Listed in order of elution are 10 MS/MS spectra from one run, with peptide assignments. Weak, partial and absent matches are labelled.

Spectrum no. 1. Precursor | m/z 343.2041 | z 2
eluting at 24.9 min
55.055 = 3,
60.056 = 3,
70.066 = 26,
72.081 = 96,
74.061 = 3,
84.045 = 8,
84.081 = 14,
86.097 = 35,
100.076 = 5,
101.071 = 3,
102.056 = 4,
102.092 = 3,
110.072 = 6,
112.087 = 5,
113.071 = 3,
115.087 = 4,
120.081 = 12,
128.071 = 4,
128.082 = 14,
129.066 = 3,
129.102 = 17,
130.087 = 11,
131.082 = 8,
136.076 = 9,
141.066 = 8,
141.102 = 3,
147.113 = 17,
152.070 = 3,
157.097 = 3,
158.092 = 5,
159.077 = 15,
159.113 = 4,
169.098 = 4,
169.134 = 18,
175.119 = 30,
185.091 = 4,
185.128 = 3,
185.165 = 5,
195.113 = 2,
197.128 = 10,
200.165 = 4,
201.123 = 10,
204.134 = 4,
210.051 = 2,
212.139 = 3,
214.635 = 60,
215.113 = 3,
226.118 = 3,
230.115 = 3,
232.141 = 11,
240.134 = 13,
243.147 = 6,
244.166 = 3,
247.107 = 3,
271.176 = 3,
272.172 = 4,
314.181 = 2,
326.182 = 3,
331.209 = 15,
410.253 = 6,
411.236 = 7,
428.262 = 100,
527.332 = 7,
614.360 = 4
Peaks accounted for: 428.262 -> y4; 72.081 -> imm V; 214.635 -> y4++; 175.119 -> y1; 70.066 -> imm P; 169.134 -> int. VP-CO; 129.102 -> int. VG-CO; 159.077 -> b2; 331.209 -> y3; 240.134 -> b3-H2O; 232.141 -> y2; 197.128 -> int. VP; 131.082 -> a2; 141.066 -> b2-H2O; 527.332 -> y5; 411.236 -> y4-NH3; 410.253 -> y4-H2O; 158.092 -> y1-NH3; 112.087 -> imm R-NH3; 614.360 -> y6; 157.097 -> int. VG; 215.113 -> y2-NH3; 314.181 -> y3-NH3
Ranking:
1. ASVPVGR [0.95]
Monoisotopic mass: 684.3919 Da
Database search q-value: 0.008

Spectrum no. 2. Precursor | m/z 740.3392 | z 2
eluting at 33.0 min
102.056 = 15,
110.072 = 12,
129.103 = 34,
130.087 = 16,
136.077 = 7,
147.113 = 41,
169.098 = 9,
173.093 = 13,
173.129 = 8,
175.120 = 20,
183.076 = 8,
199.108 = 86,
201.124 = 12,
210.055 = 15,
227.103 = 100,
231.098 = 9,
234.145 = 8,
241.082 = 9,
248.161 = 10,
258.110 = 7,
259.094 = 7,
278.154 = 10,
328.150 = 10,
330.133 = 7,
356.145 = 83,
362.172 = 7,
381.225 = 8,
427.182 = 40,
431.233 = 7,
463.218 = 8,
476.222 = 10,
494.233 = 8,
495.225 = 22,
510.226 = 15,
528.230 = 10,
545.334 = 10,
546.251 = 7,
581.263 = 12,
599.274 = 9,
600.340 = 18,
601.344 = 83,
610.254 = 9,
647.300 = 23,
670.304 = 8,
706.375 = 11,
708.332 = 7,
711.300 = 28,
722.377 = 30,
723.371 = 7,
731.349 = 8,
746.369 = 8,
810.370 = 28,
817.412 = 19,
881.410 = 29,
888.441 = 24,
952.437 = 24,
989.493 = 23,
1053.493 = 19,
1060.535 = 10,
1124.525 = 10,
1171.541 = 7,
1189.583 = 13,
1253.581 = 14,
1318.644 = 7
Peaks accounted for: no assignments
Ranking: no reliable match

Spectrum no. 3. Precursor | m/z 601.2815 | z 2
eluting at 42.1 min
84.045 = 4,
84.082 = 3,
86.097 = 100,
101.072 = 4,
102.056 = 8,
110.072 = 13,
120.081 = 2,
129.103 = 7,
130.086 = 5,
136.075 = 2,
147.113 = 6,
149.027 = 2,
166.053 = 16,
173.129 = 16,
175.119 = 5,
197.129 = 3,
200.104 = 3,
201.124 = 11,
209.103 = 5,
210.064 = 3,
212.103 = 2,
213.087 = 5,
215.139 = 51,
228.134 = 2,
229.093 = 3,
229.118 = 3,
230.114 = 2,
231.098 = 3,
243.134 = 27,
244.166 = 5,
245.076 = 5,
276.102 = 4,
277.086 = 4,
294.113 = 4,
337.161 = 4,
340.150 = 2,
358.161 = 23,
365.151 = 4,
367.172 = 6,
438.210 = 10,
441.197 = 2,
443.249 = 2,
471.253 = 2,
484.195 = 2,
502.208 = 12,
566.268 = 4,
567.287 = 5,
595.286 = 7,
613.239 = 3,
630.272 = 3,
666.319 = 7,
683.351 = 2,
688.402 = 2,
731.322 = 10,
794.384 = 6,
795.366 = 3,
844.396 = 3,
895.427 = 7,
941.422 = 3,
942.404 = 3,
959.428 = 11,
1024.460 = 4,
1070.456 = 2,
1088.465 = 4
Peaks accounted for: no assignments
Ranking: unknown

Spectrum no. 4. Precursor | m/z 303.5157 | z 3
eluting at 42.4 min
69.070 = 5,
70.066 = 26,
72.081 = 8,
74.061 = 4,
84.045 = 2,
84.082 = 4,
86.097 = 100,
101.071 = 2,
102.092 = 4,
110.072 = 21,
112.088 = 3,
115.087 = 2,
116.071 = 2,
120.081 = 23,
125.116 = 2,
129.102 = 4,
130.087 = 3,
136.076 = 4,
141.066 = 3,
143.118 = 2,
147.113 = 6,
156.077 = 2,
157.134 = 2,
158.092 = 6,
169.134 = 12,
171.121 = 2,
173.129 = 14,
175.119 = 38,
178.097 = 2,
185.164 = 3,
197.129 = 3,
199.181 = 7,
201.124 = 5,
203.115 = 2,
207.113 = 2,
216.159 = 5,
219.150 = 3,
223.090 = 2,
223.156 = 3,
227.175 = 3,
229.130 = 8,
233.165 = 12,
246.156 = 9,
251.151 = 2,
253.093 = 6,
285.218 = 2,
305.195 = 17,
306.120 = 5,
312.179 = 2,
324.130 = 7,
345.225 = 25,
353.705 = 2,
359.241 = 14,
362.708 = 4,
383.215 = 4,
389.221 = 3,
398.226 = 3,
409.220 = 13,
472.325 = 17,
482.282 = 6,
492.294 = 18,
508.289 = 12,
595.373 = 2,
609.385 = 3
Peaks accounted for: 86.097 -> imm L/I; 175.119 -> y1; 110.072 -> imm H; 305.195 -> y5++; 158.092 -> y1-NH3; 362.708 -> y6++; 383.215 -> y3; 112.088 -> imm R-NH3; 389.221 -> y7-H2O++; 398.226 -> y7++; 609.385 -> y5; 157.134 -> a2; 353.705 -> y6-H2O++; 312.179 -> y2
Ranking:
1. LADILAHR [0.70]
2. something unlisted [0.30]

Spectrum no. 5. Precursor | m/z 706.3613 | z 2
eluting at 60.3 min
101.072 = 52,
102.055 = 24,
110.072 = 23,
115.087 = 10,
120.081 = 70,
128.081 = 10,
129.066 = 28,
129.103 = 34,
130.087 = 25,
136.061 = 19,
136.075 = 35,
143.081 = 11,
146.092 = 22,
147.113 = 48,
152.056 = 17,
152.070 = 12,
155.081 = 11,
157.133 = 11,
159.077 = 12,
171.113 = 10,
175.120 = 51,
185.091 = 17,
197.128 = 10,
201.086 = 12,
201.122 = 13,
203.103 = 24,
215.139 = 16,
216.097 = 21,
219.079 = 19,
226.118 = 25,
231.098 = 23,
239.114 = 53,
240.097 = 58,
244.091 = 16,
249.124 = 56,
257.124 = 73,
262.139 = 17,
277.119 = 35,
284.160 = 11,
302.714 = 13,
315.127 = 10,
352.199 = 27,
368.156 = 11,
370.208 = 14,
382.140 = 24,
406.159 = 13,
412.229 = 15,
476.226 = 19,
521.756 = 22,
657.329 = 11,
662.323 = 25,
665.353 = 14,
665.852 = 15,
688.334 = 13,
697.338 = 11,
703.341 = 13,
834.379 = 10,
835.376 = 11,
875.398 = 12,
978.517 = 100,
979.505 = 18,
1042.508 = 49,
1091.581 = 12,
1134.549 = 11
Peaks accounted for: 257.124 -> b2; 240.097 -> b2-NH3; 239.114 -> b2-H2O; 101.072 -> a1; 175.120 -> y1; 1042.508 -> y9; 352.199 -> b3-H2O; 521.756 -> y9++; 476.226 -> y4; 412.229 -> y4-CH4SO; 370.208 -> b3
Ranking:
1. QQIPQNLNPGM(+15.99)R [0.55]
2. something unlisted [0.45]

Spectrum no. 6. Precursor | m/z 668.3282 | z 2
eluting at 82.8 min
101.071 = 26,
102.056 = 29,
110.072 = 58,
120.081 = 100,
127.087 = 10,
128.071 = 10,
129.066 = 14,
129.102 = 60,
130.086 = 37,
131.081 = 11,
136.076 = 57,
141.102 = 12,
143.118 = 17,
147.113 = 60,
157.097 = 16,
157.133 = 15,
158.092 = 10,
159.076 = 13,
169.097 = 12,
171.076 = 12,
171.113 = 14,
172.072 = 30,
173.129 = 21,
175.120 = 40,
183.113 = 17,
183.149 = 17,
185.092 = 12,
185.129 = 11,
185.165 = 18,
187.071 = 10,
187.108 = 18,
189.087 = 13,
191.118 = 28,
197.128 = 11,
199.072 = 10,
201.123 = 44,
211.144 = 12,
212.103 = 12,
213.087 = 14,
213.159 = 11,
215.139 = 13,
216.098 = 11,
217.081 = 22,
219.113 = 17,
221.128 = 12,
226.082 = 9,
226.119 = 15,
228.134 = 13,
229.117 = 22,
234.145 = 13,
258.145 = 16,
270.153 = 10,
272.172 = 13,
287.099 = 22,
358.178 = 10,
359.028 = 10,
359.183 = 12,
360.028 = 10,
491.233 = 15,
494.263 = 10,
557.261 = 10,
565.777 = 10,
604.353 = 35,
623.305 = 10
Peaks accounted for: 147.113 -> y1; 129.102 -> y1-H2O; 201.123 -> a2; 130.086 -> y1-NH3; 102.056 -> imm E; 101.071 -> imm Q; 229.117 -> b2; 234.145 -> y2; 494.263 -> y4; 623.305 -> y5
Ranking:
1. IDENQLEM(+15.99)LSK [0.75]
2. something unlisted [0.25]

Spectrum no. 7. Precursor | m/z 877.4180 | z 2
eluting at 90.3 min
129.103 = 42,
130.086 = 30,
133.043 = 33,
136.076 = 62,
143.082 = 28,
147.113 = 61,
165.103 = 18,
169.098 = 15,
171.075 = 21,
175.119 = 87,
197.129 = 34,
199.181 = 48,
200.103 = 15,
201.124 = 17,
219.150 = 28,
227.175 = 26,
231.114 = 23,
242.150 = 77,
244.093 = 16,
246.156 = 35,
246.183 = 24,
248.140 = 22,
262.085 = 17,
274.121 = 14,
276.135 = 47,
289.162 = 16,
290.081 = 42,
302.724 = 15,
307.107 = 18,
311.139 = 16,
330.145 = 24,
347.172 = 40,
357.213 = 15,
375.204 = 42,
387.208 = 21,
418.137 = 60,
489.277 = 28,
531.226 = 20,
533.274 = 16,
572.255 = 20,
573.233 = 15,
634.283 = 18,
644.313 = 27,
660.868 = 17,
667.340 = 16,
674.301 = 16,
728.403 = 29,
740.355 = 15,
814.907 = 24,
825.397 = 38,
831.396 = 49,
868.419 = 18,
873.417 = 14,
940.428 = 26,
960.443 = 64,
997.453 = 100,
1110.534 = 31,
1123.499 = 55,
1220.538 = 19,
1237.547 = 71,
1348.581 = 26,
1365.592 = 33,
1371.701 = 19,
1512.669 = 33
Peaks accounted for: 175.119 -> y1; 242.150 -> b3; 1237.547 -> y10; 960.443 -> y8; 136.076 -> imm Y; 1123.499 -> y9; 831.396 -> y7; 375.204 -> int. VFQ; 246.156 -> y2; 1512.669 -> y12; 143.082 -> b2; 1348.581 -> y11-NH3; 674.301 -> y11-H2O++
Ranking:
1. AAVFQNYENQVDEAR [0.90]
Monoisotopic mass: 1752.8067 Da
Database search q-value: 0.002

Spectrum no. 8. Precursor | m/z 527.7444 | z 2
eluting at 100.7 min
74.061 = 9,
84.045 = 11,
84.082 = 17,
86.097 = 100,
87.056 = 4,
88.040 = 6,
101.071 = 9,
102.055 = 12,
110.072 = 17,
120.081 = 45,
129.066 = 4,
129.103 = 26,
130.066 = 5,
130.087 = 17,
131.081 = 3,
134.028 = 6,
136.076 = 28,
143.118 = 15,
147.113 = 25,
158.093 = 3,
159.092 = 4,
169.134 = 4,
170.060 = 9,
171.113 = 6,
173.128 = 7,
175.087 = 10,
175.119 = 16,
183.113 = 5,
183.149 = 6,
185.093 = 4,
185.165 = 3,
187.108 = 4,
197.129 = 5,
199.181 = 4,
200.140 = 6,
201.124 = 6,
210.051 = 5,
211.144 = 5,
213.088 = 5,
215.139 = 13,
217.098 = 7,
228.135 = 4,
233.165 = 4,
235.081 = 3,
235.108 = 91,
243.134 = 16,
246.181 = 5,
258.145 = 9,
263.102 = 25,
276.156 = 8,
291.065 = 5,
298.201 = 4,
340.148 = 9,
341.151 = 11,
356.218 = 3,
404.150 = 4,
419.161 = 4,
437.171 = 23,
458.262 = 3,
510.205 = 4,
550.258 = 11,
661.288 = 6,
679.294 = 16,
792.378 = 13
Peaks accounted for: no assignments
Ranking: no confident match

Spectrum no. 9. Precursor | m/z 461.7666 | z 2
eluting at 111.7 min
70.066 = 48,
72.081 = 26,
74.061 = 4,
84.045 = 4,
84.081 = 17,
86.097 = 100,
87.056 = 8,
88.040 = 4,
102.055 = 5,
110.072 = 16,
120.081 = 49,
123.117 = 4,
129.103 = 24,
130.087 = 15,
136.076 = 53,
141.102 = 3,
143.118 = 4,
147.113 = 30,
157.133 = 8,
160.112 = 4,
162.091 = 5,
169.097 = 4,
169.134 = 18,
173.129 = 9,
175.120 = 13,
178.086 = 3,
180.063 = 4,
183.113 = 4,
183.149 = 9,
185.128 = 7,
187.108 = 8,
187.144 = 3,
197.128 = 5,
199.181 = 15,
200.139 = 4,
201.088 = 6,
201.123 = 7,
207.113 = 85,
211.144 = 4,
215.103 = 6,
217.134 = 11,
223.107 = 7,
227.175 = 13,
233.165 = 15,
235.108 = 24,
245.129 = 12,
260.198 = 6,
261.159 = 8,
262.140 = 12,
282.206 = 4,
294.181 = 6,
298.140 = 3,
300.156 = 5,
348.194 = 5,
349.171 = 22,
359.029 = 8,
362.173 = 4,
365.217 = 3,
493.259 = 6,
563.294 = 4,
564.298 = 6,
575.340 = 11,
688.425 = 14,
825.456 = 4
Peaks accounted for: 86.097 -> imm L/I; 207.113 -> a2; 120.081 -> imm F; 147.113 -> y1; 235.108 -> b2; 129.103 -> y1-H2O; 349.171 -> y3; 84.081 -> imm K-NH3; 130.087 -> y1-NH3; 233.165 -> int. FL-CO; 199.181 -> int. LL-CO; 688.425 -> y6; 227.175 -> int. LL; 262.140 -> y2; 575.340 -> y5; 173.129 -> int. LS-CO; 261.159 -> int. FL; 201.123 -> int. LS; 348.194 -> b3; 88.040 -> imm D; 183.113 -> int. LS-H2O
Ranking:
1. SFLLLSDK [0.70]
2. something unlisted [0.30]

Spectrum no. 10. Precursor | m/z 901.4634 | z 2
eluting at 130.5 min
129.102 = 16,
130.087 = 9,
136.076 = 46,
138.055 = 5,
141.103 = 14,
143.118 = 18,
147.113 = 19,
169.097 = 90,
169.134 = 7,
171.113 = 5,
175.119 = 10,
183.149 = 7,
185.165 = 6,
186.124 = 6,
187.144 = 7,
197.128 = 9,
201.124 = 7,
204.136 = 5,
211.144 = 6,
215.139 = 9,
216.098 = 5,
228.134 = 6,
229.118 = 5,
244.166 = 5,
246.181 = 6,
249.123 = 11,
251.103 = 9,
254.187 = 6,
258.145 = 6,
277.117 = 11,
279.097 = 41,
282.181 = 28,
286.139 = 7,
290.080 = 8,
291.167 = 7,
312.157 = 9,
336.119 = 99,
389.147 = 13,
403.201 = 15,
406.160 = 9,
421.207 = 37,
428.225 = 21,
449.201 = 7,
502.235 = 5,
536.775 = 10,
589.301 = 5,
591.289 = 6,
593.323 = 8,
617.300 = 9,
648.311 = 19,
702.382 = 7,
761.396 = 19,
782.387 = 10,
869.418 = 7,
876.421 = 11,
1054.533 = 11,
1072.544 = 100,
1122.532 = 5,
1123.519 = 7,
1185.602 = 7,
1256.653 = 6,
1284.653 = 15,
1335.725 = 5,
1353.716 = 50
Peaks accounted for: no assignments
Ranking: unassigned

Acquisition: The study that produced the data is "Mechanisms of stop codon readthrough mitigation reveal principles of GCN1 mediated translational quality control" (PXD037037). The study's record names Caenorhabditis elegans and Homo sapiens. The protein sample was treated with trypsin for digestion. The instrument was Q Exactive HF, and the fragmentation method was HCD.